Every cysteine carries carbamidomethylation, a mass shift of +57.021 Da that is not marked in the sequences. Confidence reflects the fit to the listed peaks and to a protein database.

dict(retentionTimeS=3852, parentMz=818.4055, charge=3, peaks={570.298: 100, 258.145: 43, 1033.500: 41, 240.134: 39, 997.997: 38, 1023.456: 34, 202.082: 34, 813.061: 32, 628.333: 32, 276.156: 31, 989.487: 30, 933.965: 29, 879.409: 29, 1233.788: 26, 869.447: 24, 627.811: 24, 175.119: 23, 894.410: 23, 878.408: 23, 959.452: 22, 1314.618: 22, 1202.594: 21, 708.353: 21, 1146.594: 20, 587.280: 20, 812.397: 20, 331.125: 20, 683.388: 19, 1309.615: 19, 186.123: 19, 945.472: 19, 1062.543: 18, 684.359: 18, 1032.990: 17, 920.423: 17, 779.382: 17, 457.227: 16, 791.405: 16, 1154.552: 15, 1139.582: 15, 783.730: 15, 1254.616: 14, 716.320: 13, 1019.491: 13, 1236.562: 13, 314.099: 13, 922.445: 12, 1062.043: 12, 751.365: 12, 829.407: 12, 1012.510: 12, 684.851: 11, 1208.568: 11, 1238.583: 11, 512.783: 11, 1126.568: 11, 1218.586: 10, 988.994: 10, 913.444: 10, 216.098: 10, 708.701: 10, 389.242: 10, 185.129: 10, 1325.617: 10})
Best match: SNEKQELQELN[Deamidated]DRFANFIEK
Probability correct: 0.99
Close rivals: none
PTMs: deamidation on N11
Formula: C106H165N29O38
Monoisotopic mass: 2452.1870 Da
Error: +3.1 ppm
Share of listed intensity explained: 51%
Bond coverage: 13 of 19
Neutral mass: 2452.195 Da
Order not shown by the fragments: S1-N2, Q8-E9, R13-N16, E19-K20
Fragment matches: 202.082: b(2) | 258.145: y(2)-H2O | 276.156: y(2) | 314.099: b(3)-NH3 | 331.125: b(3) | 389.242: y(3) | 512.783: y(8)++ | 570.298: y(9)++ | 587.280: b(5) | 627.811: y(10)++ | 684.359: y(11)++ | 716.320: b(6) | 812.397: parent-H2O+++ | 829.407: b(7) | 869.447: y(14)++ | 933.965: y(15)++ | 959.452: b(16)++ | 988.994: y(16)-H2O++ | 989.487: y(16)-NH3++ | 997.997: y(16)++ | 1032.990: b(17)++ | 1033.500: b(17)++ 13C | 1062.043: y(17)++ | 1062.543: y(17)++ 13C | 1126.568: y(18)++ | 1139.582: y(9) | 1254.616: y(10) | 1314.618: b(11)

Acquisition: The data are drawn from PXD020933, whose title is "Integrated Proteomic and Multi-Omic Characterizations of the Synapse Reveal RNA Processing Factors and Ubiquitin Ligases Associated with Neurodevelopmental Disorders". Species listed for the study: Homo sapiens and Mus musculus. Sample conditions: strain: hiPSC-derived induced neurons; material: induced neurons; time: 3 weeks; extract: postsynaptic density fraction. Proteolytic enzyme: trypsin. These are HCD spectra acquired on Q Exactive.